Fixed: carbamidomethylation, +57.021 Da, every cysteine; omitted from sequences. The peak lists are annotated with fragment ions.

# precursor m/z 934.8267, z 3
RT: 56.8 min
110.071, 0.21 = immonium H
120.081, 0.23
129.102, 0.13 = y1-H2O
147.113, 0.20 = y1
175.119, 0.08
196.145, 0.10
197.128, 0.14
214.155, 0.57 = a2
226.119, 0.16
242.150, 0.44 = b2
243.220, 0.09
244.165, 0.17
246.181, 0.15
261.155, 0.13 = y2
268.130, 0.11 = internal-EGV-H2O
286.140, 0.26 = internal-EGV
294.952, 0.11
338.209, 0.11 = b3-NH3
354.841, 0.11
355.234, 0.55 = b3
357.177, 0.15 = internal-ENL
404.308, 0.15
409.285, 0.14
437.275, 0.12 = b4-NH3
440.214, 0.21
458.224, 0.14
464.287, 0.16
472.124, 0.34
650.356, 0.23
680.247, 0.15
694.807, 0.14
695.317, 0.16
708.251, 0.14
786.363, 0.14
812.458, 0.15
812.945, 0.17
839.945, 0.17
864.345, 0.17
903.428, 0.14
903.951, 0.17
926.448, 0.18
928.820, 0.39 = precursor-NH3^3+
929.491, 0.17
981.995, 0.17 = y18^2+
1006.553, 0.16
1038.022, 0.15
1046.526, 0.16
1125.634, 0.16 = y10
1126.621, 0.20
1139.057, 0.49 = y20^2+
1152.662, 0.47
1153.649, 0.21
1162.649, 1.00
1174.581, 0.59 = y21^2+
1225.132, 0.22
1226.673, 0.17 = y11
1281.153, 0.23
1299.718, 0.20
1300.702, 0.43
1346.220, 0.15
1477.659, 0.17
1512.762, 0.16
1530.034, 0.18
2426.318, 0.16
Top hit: QLLVAWQDQEGVHATPENLINALNK isolated at M+1
Confidence: high
PTMs: none; Calculated mass: 2800.4508 Da; Matched intensity: 36%; Backbone bonds with an ion: 9 of 24; Source protein: THO complex subunit 1 (THOC1, Q96FV9); Position in protein: 615-639; Order not fixed by the main ion series: Q1-L2, W6-Q7, D8-A14, P16-L23

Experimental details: Material from Homo sapiens was analysed. Enzyme used for proteolysis: trypsin. Precursors were fragmented using HCD.